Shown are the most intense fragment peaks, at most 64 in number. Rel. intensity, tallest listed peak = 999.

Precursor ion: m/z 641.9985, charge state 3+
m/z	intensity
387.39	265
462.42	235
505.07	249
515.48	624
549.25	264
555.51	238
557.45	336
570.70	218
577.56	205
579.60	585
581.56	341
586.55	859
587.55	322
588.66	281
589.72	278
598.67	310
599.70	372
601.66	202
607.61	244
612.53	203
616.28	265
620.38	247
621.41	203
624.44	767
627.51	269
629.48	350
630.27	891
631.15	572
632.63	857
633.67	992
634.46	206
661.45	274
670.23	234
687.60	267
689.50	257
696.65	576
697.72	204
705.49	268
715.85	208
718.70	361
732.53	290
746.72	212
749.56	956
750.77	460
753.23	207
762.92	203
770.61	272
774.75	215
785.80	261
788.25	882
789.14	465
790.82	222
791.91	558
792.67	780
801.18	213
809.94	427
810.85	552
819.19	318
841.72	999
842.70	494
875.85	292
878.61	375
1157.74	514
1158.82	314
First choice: ELVFKEDGQEYAQVIR
Conf.: 0.99
Other contenders: -
Modifications: none
Theoretical neutral mass: 1922.9738 Da
Precursor mass error: -0.1 ppm
Share of listed intensity explained: 27%
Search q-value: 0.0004
Species: Selaginella moellendorffii
Measured neutral mass: 1922.974 Da
Order not shown by the fragments: E1-L2, K5-E6, D7-Q9
Fragment annotation:
| m/z | ion |
|---|---|
| 841.72 | y14 2+ |
| 749.56 | y6 |
| 586.55 | y5 |
| 515.48 | y4 |
| 791.91 | y13 2+ |
| 878.61 | y7 |
| 718.70 | y12 2+ |
| 587.55 | y5 isotope |
| 819.19 | b14 2+ |
| 875.85 | b15 2+ |
| 732.53 | y6-NH3 |
| 705.49 | b12 2+ |
| 387.39 | y3 |
| 670.23 | b11 2+ |
| 746.72 | b6 |

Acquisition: Origin (species): Selaginella moellendorffii. Sample conditions: run type: fraction series; material: green tissue; extract: native protein extract, size exclusion chromatography; fraction: SEC fraction 26. The proteins were cleaved with trypsin. Analysis was carried out on Orbitrap Fusion Lumos. Expect fragment mass errors of up to 0.5 m/z.